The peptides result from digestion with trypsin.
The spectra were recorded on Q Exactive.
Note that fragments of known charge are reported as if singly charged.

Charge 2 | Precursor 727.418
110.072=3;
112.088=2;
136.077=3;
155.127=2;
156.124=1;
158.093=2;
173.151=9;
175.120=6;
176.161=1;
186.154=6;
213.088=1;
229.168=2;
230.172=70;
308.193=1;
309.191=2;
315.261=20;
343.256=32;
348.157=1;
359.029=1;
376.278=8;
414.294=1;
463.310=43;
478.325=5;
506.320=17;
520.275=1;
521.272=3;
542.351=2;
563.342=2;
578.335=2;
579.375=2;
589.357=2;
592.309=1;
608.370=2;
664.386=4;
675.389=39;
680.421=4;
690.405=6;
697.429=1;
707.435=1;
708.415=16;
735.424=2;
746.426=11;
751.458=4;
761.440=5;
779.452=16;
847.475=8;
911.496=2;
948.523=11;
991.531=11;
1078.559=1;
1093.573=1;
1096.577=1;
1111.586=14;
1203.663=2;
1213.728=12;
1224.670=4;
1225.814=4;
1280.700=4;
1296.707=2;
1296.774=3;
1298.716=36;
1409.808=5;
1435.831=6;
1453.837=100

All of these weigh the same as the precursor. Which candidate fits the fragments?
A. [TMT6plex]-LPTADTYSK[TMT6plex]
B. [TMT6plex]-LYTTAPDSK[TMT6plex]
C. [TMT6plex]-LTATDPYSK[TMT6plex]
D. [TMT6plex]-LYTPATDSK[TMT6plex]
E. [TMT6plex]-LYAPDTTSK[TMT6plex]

Candidate B, [TMT6plex]-LYTTAPDSK[TMT6plex].

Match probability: 99%
Fragment matches: 136.077 imm. Y; 213.088 int PD; 230.172 whole tag; 315.261 a(1); 343.256 b(1); 376.278 y(1); 463.310 y(2); 478.325 a(2); 506.320 b(2); 578.335 y(3); 579.375 a(3); 589.357 b(3)-H2O; 675.389 y(4); 680.421 a(4); 690.405 b(4)-H2O; 708.415 b(4); 746.426 y(5); 751.458 a(5); 761.440 b(5)-H2O; 779.452 b(5); 847.475 y(6); 948.523 y(7); 991.531 b(7); 1078.559 b(8); 1093.573 y(8)-H2O; 1111.586 y(8); 1453.837 precursor